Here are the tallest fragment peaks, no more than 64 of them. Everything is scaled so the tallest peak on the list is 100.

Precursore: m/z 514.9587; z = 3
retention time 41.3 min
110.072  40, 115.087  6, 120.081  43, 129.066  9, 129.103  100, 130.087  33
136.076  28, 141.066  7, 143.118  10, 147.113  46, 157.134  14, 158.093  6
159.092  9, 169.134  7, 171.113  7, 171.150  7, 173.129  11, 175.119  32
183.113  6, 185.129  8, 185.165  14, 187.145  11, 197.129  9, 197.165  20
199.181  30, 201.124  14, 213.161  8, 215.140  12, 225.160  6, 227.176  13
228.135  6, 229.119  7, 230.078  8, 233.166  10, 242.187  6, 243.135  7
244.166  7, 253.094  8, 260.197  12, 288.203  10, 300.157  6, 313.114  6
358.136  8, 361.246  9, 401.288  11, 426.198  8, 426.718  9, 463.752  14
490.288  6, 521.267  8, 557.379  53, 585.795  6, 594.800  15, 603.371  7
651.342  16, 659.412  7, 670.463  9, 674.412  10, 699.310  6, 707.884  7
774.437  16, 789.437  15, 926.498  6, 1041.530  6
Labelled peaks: none made
Plausible peptides: not identified

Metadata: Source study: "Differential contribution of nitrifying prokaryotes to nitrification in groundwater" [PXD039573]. Conditions of this sample: material: groundwater filter biomass (0.2 µm); setting: karstic carbonate rock aquifer groundwater; extract: phenol-chloroform protein extract, in-gel tryptic digest. The digestion used trypsin. Fragmentation: HCD; instrument: Q Exactive HF.